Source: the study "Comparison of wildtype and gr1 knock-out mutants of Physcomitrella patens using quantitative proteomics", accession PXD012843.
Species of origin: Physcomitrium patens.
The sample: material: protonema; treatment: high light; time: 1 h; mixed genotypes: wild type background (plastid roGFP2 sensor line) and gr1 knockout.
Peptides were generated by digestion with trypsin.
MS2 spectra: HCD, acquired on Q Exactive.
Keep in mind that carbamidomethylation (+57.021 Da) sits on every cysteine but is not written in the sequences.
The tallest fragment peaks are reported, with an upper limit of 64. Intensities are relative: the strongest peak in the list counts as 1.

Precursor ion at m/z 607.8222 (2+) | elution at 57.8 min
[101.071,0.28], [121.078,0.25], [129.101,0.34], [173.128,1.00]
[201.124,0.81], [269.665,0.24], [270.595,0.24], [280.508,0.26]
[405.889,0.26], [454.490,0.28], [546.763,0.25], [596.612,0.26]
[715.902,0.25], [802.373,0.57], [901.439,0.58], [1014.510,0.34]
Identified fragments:
802.373: y8
901.439: y9
1014.510: y10
201.124: b2
129.101: y1-H2O
173.128: a2
101.071: imm. Q
Proposed sequence: TVIVDSQGPGNK [0.90]
Modifications: none
Formula: C51H87N15O19
Monoisotopic mass: 1213.6303 Da
Precursor mass error: -0.3 ppm
Share of listed intensity explained: 63%
Cleavages seen: 3 of 11
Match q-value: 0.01
Protein: Phospholipase D (LOC112291313, A0A2K1JHA5)
Location: 450-461
Protein's organism: Physcomitrium patens
Residues the ladder does not order: T1-V2, D5-K12